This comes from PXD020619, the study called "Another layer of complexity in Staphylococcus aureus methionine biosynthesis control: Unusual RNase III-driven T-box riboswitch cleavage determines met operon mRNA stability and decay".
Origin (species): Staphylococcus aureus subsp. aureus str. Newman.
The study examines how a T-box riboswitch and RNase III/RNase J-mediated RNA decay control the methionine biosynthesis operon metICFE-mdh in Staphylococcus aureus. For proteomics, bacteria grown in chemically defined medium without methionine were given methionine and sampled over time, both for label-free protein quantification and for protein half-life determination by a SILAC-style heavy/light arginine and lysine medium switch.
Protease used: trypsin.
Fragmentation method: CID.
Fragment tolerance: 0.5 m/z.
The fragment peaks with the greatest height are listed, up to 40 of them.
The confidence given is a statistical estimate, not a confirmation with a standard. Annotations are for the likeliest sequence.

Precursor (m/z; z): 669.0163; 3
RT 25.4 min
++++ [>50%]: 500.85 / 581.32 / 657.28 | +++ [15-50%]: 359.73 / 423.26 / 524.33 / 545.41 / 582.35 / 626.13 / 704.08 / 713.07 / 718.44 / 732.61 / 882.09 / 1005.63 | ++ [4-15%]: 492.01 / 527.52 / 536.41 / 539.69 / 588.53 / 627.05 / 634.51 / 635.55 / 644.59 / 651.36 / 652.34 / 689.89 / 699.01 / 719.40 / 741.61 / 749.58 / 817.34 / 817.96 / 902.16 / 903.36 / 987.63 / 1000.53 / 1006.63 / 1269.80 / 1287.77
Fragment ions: 359.73 [y6^2] | 500.85 [y9^2] | 524.33 [y4] | 536.41 [y10^2] | 545.41 [y14^3] | 581.32 [y5] | 582.35 [y5 13C] | 588.53 [y15^3] | 626.13 [y16^3] | 635.55 [b11-18^2] | 644.59 [b11^2] | 657.28 [b5-17 or y12-18^2] | 704.08 [b12-18^2] | 713.07 [b12^2] | 718.44 [y6] | 719.40 [y6 13C] | 732.61 [b13-18^2] | 741.61 [b13^2] | 749.58 [y13^2] | 817.34 [y14^2] | 882.09 [y15^2] | 902.16 [b16-18^2] | 987.63 [b8-18] | 1000.53 [y9] | 1005.63 [b8] | 1006.63 [b8 13C] | 1269.80 [b11-18] | 1287.77 [b11]
Candidate: ELEK(+8)R(+10)PYAPGQHGPNQR(+10), secure, 99%
Mass error: -0.7 ppm
Share of listed intensity explained: 85%
Bonds covered: 9 of 16
Protein: Small ribosomal subunit protein uS4 (rpsD, A6QHQ3)
Species: Staphylococcus aureus
Neutral mass: 2004.027 Da